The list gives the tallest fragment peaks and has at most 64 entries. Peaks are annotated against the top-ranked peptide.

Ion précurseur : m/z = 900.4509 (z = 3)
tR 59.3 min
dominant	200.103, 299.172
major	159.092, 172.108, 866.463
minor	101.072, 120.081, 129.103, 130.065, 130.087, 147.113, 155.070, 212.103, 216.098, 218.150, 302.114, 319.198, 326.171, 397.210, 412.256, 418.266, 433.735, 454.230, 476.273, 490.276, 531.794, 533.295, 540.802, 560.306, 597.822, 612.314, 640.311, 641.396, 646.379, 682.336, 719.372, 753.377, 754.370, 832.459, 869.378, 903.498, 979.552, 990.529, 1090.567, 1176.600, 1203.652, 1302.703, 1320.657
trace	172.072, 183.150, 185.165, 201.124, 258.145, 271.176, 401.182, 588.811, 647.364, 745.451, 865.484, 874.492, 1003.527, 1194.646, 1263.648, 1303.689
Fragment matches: 147.11 y1, 218.15 y2, 319.20 y3, 418.27 y4, 533.30 y5, 719.37 y6, 832.46 y7, 903.50 y8, 990.53 y9, 1176.60 y10, 588.81 y10++, 1263.65 y11, 1320.66 y12, 200.10 b2, 299.17 b3, 412.26 b4, 865.48 b9, 129.10 y1-H2O, 130.09 y1-NH3, 201.12 y2-NH3, 258.15 y5-H2O++, 101.07 a1, 172.11 a2, 271.18 a3, 302.11 int. WD, 326.17 int. PLD, 397.21 int. PLDA, 401.18 int. WDV, 454.23 int. PLDAG, 640.31 int. PLDAGW, 159.09 imm. W
ID: (cam)-AAVIPLDAGWNDVGSWSALWDVTAK
Estimated confidence: 0.75
Observed mass: 2698.331 Da

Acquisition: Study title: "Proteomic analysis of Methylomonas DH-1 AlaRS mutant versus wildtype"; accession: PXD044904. The sample comes from Methylomonas sp. Experimental condition: strain: DH-1; material: cells; medium: nitrate mineral salts medium with 20% methane. Protein cleavage by trypsin. Spectra from Q Exactive Plus, fragmentation method HCD.